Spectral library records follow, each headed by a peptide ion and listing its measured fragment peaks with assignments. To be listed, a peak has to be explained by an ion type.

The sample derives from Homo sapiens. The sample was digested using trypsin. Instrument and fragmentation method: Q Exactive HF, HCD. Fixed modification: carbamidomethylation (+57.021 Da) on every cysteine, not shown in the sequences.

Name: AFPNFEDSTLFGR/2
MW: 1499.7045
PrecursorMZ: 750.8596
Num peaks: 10
120.081 100 imm F
191.118 11 a2
359.171 15 FPN internal
379.209 11 y3
680.372 36 y6
795.399 16 y7
924.444 10 y8
1071.508 40 y9
1185.553 13 y10
1282.612 10 y11
Confidence: confident

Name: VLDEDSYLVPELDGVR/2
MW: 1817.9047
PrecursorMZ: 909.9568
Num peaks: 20
136.076 7 imm Y
175.119 6 y1
185.165 19 a2
197.129 4 VP internal
213.160 13 b2
245.077 6 DE internal
251.103 4 SY internal
328.186 13 b3
331.209 47 y3
360.104 6 DED internal
366.130 5 DSY internal
473.190 6 LDED internal
479.213 4 DSYL internal
572.259 5 b5
641.280 5 b6-H2O
785.416 100 y7
884.481 31 y8
997.569 28 y9
1160.626 13 y10
1247.657 8 y11
Confidence: confident

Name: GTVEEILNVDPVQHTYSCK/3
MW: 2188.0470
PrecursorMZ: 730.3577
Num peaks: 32
110.072 22 imm H
129.102 15 y1-H2O
131.082 21 a2
133.043 15 imm C(cam)
141.066 15 b2-H2O
147.113 14 y1
159.077 28 b2
240.134 90 b3-H2O
307.144 15 y2
325.188 18 PVQ internal
329.146 21 NVD internal
341.218 16 ILN internal
354.167 14 EEI-H2O internal
358.161 30 VEE internal
369.177 13 b4-H2O
372.177 21 EEI internal
394.175 26 y3
498.218 13 b5-H2O
557.239 24 y4
560.266 64 y9++
611.303 13 b6-H2O
617.779 23 y10++
658.288 25 y5
667.314 16 y11++
724.337 14 y12++
780.877 15 y13++
795.343 37 y6
905.393 13 y7-H2O
906.384 12 y7-NH3
923.402 25 y7
1119.526 100 y9
1234.548 41 y10
Confidence: confident